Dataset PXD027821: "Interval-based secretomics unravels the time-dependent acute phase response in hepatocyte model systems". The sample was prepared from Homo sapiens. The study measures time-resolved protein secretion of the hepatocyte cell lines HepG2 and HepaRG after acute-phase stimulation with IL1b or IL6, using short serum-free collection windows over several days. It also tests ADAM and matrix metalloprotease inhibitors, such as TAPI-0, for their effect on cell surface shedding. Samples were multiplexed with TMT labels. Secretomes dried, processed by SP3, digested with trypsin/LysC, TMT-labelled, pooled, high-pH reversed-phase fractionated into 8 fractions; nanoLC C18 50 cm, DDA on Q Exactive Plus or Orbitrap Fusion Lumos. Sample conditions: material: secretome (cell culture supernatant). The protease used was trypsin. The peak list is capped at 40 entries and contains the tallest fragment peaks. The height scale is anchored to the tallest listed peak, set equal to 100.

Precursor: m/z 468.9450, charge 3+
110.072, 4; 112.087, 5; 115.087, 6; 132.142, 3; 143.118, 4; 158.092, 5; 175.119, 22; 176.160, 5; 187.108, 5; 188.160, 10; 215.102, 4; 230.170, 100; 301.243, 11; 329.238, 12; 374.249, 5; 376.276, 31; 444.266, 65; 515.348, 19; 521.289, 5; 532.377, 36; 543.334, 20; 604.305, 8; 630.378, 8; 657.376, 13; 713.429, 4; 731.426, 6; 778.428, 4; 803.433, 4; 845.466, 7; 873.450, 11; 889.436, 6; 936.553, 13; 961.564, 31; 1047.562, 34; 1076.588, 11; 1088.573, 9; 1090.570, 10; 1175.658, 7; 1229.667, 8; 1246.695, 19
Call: (+229.16)-VDVNTDRK(+229.16) (near certain, 99%)
Modified residues: a TMT 6/10/11-plex tag on the N-terminus and a TMT 6/10/11-plex tag on K8
Monoisotopic mass: 1403.8138 Da
Precursor error: -0.5 ppm
Explained intensity: 64%
Cleavages seen: 6 of 7
Protein's organism: Homo sapiens
Interpreted peaks: 112.087 is Imm-R-NH3 | 187.108 is internal DV-CO | 215.102 is internal DV | 230.170 is tag ion | 301.243 is a1 | 329.238 is b1 | 376.276 is y1 | 444.266 is b2 | 532.377 is y2 | 543.334 is b3 | 630.378 is y3-NH3 | 657.376 is b4 | 731.426 is y4-NH3 | 845.466 is y5-NH3 | 873.450 is b6 | 961.564 is y6 | 1076.588 is y7